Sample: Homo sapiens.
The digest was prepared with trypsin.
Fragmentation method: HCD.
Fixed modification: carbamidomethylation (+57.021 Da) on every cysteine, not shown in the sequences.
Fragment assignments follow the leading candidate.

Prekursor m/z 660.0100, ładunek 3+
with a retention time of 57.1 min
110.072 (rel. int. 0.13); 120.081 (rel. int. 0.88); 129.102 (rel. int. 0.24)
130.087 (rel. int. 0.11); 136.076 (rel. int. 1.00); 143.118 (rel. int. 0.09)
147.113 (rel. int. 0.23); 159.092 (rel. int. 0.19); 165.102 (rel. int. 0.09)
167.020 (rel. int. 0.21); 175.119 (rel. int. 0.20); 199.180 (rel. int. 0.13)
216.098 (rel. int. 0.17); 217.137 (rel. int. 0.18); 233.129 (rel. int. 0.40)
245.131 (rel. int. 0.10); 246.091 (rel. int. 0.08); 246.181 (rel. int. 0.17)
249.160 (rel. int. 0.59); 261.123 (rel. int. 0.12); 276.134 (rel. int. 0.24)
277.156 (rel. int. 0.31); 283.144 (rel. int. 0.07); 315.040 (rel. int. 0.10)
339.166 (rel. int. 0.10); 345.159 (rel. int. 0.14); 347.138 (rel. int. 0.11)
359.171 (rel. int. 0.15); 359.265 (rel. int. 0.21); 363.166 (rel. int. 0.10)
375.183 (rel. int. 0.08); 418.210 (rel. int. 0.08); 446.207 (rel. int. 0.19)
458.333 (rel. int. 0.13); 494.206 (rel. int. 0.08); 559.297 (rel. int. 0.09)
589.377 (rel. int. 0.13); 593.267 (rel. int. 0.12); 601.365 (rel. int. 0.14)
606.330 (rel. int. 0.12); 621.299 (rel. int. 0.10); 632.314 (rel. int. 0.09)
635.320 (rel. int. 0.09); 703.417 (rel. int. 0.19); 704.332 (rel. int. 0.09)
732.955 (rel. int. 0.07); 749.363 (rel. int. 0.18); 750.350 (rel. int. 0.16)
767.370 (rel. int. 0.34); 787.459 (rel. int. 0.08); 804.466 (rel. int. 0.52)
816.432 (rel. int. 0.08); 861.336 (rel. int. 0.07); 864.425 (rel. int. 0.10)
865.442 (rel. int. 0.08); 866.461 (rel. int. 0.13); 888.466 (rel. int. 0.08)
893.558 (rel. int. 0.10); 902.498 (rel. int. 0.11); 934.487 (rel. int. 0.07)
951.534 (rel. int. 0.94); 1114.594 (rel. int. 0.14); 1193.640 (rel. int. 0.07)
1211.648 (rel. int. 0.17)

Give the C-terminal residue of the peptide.
Lysine [K].

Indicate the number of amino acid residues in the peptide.
Its length is 16 residues.

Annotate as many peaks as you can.
147.113 = y1+, 246.181 = y2+, 359.265 = y3+, 458.333 = y4+, 589.377 = y5+, 703.417 = y6+, 804.466 = y7+, 951.534 = y8+, 1114.594 = y9+, 1211.648 = y10+, 606.330 = y10++, 277.156 = b2+, 767.370 = b6+, 864.425 = b7+, 129.102 = y1-H2O+, 130.087 = y1-NH3+, 1193.640 = y10-H2O+, 635.320 = b5-H2O+, 749.363 = b6-H2O+, 750.350 = b6-NH3+, 249.160 = a2+, 216.098 = internal TN, 233.129 = internal PY-CO, 246.091 = internal NM, 261.123 = internal PY, 276.134 = internal FQ, 345.159 = internal NMV, 347.138 = internal TNM, 363.166 = internal FTN, 446.207 = internal TNMV, 494.206 = internal FTNM, 120.081 = imm. F, 136.076 = imm. Y

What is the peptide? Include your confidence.
LYFQTNPYFTNMVIVK (very strong, 99%)

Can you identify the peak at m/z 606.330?
m/z 606.330, ion y10++, the last 10 residues (PYFTNMVIVK), charge 2+.

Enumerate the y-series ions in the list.
y1, y2, y3, y4, y5, y6, y7, y8, y9 and y10.